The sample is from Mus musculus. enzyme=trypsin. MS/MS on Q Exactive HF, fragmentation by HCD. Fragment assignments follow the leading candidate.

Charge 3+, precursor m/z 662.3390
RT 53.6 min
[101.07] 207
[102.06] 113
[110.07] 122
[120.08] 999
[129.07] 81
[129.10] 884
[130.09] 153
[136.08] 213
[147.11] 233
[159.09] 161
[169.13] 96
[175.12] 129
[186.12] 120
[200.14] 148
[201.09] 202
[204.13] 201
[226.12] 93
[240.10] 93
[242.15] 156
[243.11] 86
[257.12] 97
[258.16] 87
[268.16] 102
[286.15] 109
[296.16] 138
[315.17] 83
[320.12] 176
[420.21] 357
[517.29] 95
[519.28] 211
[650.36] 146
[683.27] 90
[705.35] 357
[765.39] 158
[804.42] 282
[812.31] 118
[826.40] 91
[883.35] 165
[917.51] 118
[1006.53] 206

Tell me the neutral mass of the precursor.
With 1.00728 as the proton mass, (m/z − 1.00728) × 3 = 1983.995 Da.

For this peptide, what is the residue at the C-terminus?
K, that is, lysine.

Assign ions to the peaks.
m/z 147.11: y_1+ +K
m/z 204.13: y_2+ +G
m/z 420.21: y_4+ +SE
m/z 519.28: y_5+ +V
m/z 705.35: y_6+ +W
m/z 804.42: y_7+ +V
m/z 917.51: y_8+ +L
m/z 201.09: b_2+ +EA
m/z 826.40: b_7+
m/z 129.10: y_1-H2O+
m/z 130.09: y_1-NH3+
m/z 186.12: y_2-H2O+
m/z 315.17: y_3-H2O+
m/z 296.16: b_3-H2O+
m/z 102.06: a_1+
m/z 101.07: imm(Q)
m/z 159.09: imm(W)

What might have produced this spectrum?
EAIQQQQNQLVWVSEGK
Confidence: near certain
Likely co-fragmented peptide: HSSNQEEAVGALDFTLNR [z=3] - y_1+ 175.12, y_5+ 650.36, b_6+ 683.27, y_6+ 765.39, b_7+ 812.31, b_8+ 883.35, y_9+ 1006.53